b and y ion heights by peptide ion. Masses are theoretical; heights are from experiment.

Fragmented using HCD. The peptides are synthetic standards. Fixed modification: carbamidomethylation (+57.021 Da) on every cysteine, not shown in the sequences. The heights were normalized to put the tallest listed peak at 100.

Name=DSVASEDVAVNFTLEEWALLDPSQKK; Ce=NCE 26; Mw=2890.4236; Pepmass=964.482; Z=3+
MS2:
[203.066 19] b2;
[302.135 62] b3;
[373.172 29] b4;
[460.204 6] b5;
[587.351 73] y5;
[702.378 11] y6;
[704.273 6] b7;
[815.462 17] y7;
[928.546 7] y8;
[959.999 37] y16(2+);
[999.583 8] y9;
[1009.533 52] y17(2+);
[1045.052 100] y18(2+);
[1094.586 47] y19(2+);
[1152.099 68] y20(2+);
[1216.621 56] y21(2+);
[1260.137 90] y22(2+);
[1295.655 96] y23(2+);
[1443.748 7] y12

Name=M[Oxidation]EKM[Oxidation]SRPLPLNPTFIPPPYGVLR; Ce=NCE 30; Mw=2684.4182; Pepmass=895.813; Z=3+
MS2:
[175.119 2] y1;
[401.235 7] y7(2+);
[449.761 27] y8(2+);
[665.336 11] b11(2+);
[704.409 6] y6;
[764.387 9] b13(2+);
[801.462 14] y7;
[837.921 11] b14(2+);
[894.463 8] b15(2+);
[898.515 100] y8;
[1005.486 4] b8;
[1011.599 9] y9;
[1158.667 8] y10;
[1329.665 6] b11;
[1356.767 7] y12

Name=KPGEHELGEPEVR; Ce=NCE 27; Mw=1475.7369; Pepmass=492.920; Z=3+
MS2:
[175.119 10] y1;
[250.645 35] y4(2+);
[274.187 26] y2;
[275.143 5] b5(2+);
[339.664 34] b6(2+);
[396.206 30] b7(2+);
[400.219 8] y7(2+);
[403.230 4] y3;
[424.717 14] b8(2+);
[489.238 57] b9(2+);
[500.283 82] y4;
[533.270 5] y9(2+);
[537.764 4] b10(2+);
[549.278 13] b5;
[602.286 8] b11(2+);
[626.302 12] y11(2+);
[629.325 10] y5;
[674.828 100] y12(2+);
[678.321 17] b6;
[686.347 56] y6;
[799.431 20] y7;
[848.426 4] b8;
[977.469 9] b9

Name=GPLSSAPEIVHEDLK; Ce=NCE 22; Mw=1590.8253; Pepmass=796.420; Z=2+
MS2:
[147.113 3] y1;
[155.081 8] b2;
[260.197 20] y2;
[268.166 9] b3;
[355.198 12] b4;
[375.224 4] y3;
[442.230 5] b5;
[504.266 5] y4;
[513.267 33] b6;
[540.290 3] y9(2+);
[575.809 1] y10(2+);
[610.320 1] b7;
[619.325 4] y11(2+);
[641.325 15] y5;
[662.841 24] y12(2+);
[666.825 2] b13(2+);
[719.383 4] y13(2+);
[723.367 4] b14(2+);
[739.362 2] b8;
[740.394 9] y6;
[767.909 4] y14(2+);
[852.446 3] b9;
[853.478 4] y7;
[951.515 7] b10;
[982.520 2] y8;
[1079.573 100] y9;
[1088.573 4] b11;
[1150.610 18] y10;
[1217.616 3] b12;
[1237.642 19] y11;
[1324.674 17] y12;
[1332.643 14] b13;
[1437.758 4] y13;
[1445.727 3] b14

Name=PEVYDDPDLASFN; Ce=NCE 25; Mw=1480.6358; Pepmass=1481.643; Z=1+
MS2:
[227.103 6] b2;
[280.129 1] y2;
[326.171 19] b3;
[367.161 1] y3;
[438.198 3] y4;
[489.234 8] b4;
[551.282 2] y5;
[604.261 25] b5;
[719.288 68] b6;
[763.362 100] y7;
[816.341 2] b7;
[878.389 13] y8;
[931.368 34] b8;
[993.416 4] y9;
[1044.452 42] b9;
[1115.489 58] b10;
[1156.479 9] y10;
[1202.521 22] b11;
[1255.548 4] y11;
[1349.590 17] b12

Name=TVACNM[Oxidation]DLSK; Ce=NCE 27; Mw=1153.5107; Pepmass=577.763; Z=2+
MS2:
[147.113 6] y1;
[201.123 51] b2;
[234.145 7] y2;
[272.160 7] b3;
[347.229 2] y3;
[442.186 8] y7(2+);
[462.256 3] y4;
[477.705 43] y8(2+);
[527.239 6] y9(2+);
[609.291 3] y5;
[723.334 18] y6;
[883.365 21] y7;
[954.402 100] y8

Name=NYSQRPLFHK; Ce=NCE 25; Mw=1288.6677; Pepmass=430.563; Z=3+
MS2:
[147.113 8] y1;
[278.114 10] b2;
[284.172 5] y2;
[321.192 2] y5(2+);
[399.243 3] y6(2+);
[431.240 7] y3;
[463.272 20] y7(2+);
[506.788 100] y8(2+);
[588.320 33] y9(2+);
[641.377 6] y5

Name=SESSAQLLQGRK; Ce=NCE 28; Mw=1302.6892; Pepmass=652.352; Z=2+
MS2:
[147.113 5] y1;
[217.082 39] b2;
[303.214 3] y2;
[304.114 12] b3;
[360.235 31] y3;
[391.146 4] b4;
[421.764 5] y7(2+);
[457.283 12] y8(2+);
[462.183 9] b5;
[488.294 40] y4;
[500.799 23] y9(2+);
[544.315 100] y10(2+);
[579.299 3] b11(2+);
[590.242 9] b6;
[601.378 58] y5;
[608.836 9] y11(2+);
[703.326 14] b7;
[714.462 52] y6;
[816.410 7] b8;
[842.521 43] y7;
[913.558 25] y8;
[944.468 1] b9;
[1000.590 19] y9;
[1087.622 34] y10;
[1157.591 5] b11

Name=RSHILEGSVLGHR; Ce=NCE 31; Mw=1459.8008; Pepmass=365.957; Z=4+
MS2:
[156.593 6] y2(2+);
[175.119 33] y1;
[185.103 5] y3(2+);
[191.103 5] b3(2+);
[241.645 8] y4(2+);
[244.140 4] b2;
[247.645 13] b4(2+);
[291.180 1] y5(2+);
[294.159 2] b8(3+);
[304.187 15] b5(2+);
[312.178 11] y2;
[363.206 2] y7(2+);
[368.709 24] b6(2+);
[369.199 100] y3;
[381.199 59] b3;
[397.219 33] b7(2+);
[427.728 2] y8(2+);
[440.735 9] b8(2+);
[482.283 44] y4;
[490.270 1] b9(2+);
[494.283 35] b4;
[581.352 4] y5;
[607.367 12] b5;
[668.384 2] y6;
[725.405 9] y7;
[736.410 3] b6;
[793.432 5] b7;
[854.448 4] y8;
[880.464 10] b8;
[979.532 1] b9

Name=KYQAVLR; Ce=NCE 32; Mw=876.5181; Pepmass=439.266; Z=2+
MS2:
[175.119 55] y1;
[288.203 8] y2;
[292.166 6] b2;
[387.271 6] y3;
[420.224 2] b3;
[458.309 35] y4;
[491.261 1] b4;
[586.367 73] y5;
[749.430 100] y6